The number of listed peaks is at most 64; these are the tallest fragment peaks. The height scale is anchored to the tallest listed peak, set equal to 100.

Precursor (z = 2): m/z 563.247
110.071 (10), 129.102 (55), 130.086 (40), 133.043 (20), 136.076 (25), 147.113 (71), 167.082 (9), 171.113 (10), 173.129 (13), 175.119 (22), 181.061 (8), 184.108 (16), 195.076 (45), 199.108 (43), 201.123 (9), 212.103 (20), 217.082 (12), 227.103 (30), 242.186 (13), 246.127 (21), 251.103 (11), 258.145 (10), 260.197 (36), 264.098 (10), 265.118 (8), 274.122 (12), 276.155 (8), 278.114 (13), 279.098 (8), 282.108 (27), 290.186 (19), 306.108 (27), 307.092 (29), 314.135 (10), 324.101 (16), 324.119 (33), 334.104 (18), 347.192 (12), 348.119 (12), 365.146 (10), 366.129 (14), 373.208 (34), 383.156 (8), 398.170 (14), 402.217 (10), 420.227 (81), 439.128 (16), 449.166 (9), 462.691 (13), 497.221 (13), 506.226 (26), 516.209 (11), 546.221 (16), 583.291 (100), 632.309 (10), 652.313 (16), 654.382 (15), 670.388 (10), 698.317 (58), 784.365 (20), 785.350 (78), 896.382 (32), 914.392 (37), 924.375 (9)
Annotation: 147.113 is y1 +K; 260.197 is y2 +L; 420.227 is y3 +C(cam); 583.291 is y4 +Y; 698.317 is y5 +N(deam); 785.350 is y6 +S; 914.392 is y7 +E; 506.226 is y8++ +P; 212.103 is b2 +NP; 129.102 is y1-H2O; 130.086 is y1-NH3; 242.186 is y2-H2O; 402.217 is y3-H2O; 896.382 is y7-H2O; 497.221 is y8-H2O++; 195.076 is b2-NH3; 324.119 is b3-NH3; 184.108 is a2; 199.108 is internal PE-CO; 217.082 is internal ES; 227.103 is internal PE; 246.127 is internal C(cam)L-CO; 251.103 is internal N(deam)Y-CO; 274.122 is internal C(cam)L; 279.098 is internal N(deam)Y; 314.135 is internal PES; 324.101 is internal YC(cam); 348.119 is internal SN(deam)Y-H2O; 366.129 is internal SN(deam)Y; 439.128 is internal N(deam)YC(cam); 133.043 is immonium C(cam); 136.076 is immonium Y
Candidates:
* NPESN(deam)YC(cam)LK (99%)
Mods: deamidation on N5 and carbamidomethylation on C7; Formula: C47H72N12O18S; Calculated monoisotopic mass: 1124.4808 Da; Bonds covered: 8 of 8; Neutral mass: 1124.479 Da; Order taken from the database: none

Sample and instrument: Sampled organism(s): Homo sapiens. Recorded for this sample: clinical group: histologically normal; time: adult; material: kidney; extract: SDS-PAGE gel protein fractionation; method: gel fractionation, LTQ Orbitrap Elite; fraction: 23. Proteolysis was carried out with trypsin. For these spectra the fragmentation method was HCD.